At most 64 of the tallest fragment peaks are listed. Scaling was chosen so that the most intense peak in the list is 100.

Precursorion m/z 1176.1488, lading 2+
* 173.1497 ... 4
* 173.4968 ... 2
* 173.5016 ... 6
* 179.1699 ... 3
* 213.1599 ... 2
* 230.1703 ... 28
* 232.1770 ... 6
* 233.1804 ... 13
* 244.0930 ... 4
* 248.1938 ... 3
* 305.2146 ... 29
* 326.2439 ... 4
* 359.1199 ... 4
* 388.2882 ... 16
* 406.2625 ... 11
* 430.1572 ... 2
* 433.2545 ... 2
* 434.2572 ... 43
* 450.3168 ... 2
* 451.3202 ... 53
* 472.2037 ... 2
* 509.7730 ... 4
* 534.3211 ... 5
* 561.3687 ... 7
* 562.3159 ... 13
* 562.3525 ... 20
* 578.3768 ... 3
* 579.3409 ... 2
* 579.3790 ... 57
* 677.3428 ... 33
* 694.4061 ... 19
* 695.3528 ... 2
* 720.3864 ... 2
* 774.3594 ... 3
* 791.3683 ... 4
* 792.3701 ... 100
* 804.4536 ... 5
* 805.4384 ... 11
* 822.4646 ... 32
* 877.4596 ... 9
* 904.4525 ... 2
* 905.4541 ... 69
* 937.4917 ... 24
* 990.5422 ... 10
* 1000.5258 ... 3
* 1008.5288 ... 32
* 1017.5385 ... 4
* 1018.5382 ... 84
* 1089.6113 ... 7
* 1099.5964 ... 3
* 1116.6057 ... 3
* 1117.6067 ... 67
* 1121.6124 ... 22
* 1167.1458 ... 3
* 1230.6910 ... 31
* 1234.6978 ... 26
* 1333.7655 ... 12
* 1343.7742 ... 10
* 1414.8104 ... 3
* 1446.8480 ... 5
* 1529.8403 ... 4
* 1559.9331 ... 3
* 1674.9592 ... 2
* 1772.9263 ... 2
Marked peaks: y1 at 451.32, y2 at 579.38, y3 at 694.41, y4 at 822.46, y5 at 937.49, y6 at 1008.53, y7 at 1121.61, y8 at 1234.70, y9 at 1333.77, y10 at 1446.85, y11 at 1559.93, y12 at 1674.96, b1 at 434.26, b2 at 562.32, b3 at 677.34, b4 at 792.37, b5 at 905.45, b6 at 1018.54, b7 at 1117.61, b8 at 1230.69, b9 at 1343.77, b10 at 1414.81, b11 at 1529.84, b13 at 1772.93, y2-H2O at 561.37, y2-NH3 at 562.35, y4-H2O at 804.45, y4-NH3 at 805.44, b4-H2O at 774.36, b6-H2O at 1000.53, b7-H2O at 1099.60, a1 at 406.26, a2 at 534.32, a5 at 877.46, a6 at 990.54, a7 at 1089.61, precursor-H2O++ at 1167.15, LV internal at 213.16, QD internal at 244.09, LLV internal at 326.24, QDD internal at 359.12, ADQD internal at 430.16, QDDL internal at 472.20, intact tag at 305.21
Possible identities:
* [TMTpro]-EQDDLLVLLADQDQK[TMTpro] (99%)
Molecular formula: C90[13C]14H173N21[15N]4O35; Monoisotopic mass: 2350.2877 Da; Intensity explained: 89%; Cleavages seen: 14 of 14; Protein's organism: Rattus norvegicus; Precursor neutral mass: 2350.283 Da; Order not shown by the fragments: none

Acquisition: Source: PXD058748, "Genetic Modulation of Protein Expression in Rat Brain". The sample originates from Rattus norvegicus. Conditions of this sample: material: whole brain. Enzyme used for proteolysis: trypsin. Mass spectrometer: Orbitrap Fusion. Fragmentation method: HCD.